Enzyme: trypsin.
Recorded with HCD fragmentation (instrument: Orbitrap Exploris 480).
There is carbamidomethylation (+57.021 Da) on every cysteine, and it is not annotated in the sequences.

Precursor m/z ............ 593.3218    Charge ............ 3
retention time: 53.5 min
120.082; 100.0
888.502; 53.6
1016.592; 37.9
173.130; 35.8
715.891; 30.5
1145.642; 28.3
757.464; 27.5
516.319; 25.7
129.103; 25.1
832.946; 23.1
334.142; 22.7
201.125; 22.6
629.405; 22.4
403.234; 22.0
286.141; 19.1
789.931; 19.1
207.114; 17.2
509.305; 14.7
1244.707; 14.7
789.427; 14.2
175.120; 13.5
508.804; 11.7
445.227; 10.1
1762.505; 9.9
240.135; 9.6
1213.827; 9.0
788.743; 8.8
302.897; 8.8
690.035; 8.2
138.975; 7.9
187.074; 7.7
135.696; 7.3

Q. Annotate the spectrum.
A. y1 +R 175.120, y3 +VE 403.234, y4 +L 516.319, y5 +I 629.405, y6 +Q 757.464, y7 +M 888.502, y8 +K 1016.592, y8^2 508.804, y9 +E 1145.642, y10 +V 1244.707, y12^2 +GE 715.891, y13^2 +F 789.427, y14^2 +S 832.946, b2 +LS 201.125, a2 173.130, internal GE 187.074, internal GEV 286.141, internal FGE 334.142, F immonium 120.082, y8^2 13C 509.305, y13^2 13C 789.931

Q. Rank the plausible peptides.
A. LSFGEVEKMQILVER
Confidence: high, 99%
Next best: n/a

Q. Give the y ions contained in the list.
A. y1, y3, y4, y5, y6, y7, y8, y9, y10, y12, y13 and y14.

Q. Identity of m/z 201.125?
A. At m/z 201.125: b2, corresponding to the first 2 residues (LS), charge 1+.

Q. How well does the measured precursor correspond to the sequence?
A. The error is -0.5 ppm, given a calculated m/z of 593.3221.

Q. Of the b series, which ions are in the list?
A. b2.